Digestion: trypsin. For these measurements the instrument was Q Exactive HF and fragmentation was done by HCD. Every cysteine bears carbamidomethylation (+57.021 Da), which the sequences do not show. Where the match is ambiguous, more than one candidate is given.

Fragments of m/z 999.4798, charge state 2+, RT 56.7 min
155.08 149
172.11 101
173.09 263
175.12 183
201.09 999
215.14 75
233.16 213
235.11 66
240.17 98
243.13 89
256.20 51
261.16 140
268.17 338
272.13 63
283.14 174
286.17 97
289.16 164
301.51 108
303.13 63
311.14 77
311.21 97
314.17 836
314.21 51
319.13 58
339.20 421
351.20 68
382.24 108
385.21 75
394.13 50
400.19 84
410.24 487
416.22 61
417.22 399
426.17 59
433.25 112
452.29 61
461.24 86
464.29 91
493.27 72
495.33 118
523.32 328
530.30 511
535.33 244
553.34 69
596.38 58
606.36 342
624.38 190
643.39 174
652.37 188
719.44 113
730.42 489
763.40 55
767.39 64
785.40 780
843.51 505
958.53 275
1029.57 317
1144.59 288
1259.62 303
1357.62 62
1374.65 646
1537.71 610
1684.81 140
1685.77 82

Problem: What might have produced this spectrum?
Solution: AELFYDDDADLSIIQNR
Match confidence: near certain, 99%
Could also be: -

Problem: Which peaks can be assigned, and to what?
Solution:
mz,ion
173.09,a2
175.12,y1
201.09,b2
215.14,EL-CO internal
233.16,LF-CO internal
243.13,EL internal
261.16,LF internal
272.13,y2-NH3
283.14,FY-CO internal
286.17,a3
289.16,y2
311.14,FY internal
314.17,b3
394.13,YDD internal
400.19,y3-NH3
417.22,y3
426.17,FYD internal
461.24,b4
530.30,y4
643.39,y5
730.42,y6
843.51,y7
958.53,y8
1029.57,y9
1144.59,y10
1259.62,y11
1357.62,y12-NH3
1374.65,y12
1537.71,y13

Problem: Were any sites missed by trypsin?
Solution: None.

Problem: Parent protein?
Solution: Ketol-acid reductoisomerase (NADP(+)) (ilvC, A0ABY6IF96), residues 19 to 35.

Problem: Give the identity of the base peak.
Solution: The peak at m/z 201.09 comes from b2, that is, the first 2 residues (AE), charge 1+.